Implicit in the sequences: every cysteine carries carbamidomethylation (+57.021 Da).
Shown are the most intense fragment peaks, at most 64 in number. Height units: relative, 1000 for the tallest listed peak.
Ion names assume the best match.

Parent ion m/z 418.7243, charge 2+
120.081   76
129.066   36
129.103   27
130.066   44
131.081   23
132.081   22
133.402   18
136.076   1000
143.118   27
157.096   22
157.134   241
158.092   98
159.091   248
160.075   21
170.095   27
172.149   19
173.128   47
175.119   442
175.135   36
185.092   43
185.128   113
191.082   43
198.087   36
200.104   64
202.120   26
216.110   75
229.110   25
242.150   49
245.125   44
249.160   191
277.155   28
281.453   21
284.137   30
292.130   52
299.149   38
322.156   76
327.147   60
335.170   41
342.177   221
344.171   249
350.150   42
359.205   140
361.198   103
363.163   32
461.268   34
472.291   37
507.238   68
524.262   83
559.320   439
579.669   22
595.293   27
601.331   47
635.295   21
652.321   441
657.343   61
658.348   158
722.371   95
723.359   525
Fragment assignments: 129.066 int AG | 136.076 imm. Y | 157.134 a2 | 158.092 y1-NH3 | 159.091 imm. W | 175.119 y1 | 185.128 b2 | 200.104 int AGA | 242.150 b3 | 292.130 int GAY | 322.156 int YW-CO | 344.171 y2-NH3 | 350.150 int YW | 361.198 y2 | 507.238 y3-NH3 | 524.262 y3 | 595.293 y4 | 635.295 y5-NH3 | 652.321 y5 | 723.359 y6
Putative IDs:
- IAGAYWR, probability 0.99
Modified residues: none | Chemical formula: C40H57N11O9 | Calculated mass: 835.4341 Da | Precursor error: -0.0 ppm | Matched intensity: 62% | From protein: Threonine--tRNA ligase (thrS, B4ETK6) | Protein positions: 201-207 | Organism: Proteus mirabilis | Precursor neutral mass: 835.434 Da | Order not shown by the fragments: none

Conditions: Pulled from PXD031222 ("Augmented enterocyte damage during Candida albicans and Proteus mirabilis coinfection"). Organisms in this study: Candida albicans and Proteus mirabilis HI4320. Experimental condition: strain: HI4320; medium: KBM cell culture medium; treatment: none (unconditioned medium); time: 5 h. Proteins were cut into peptides with trypsin. Measurements were performed with Q Exactive HF as the instrument.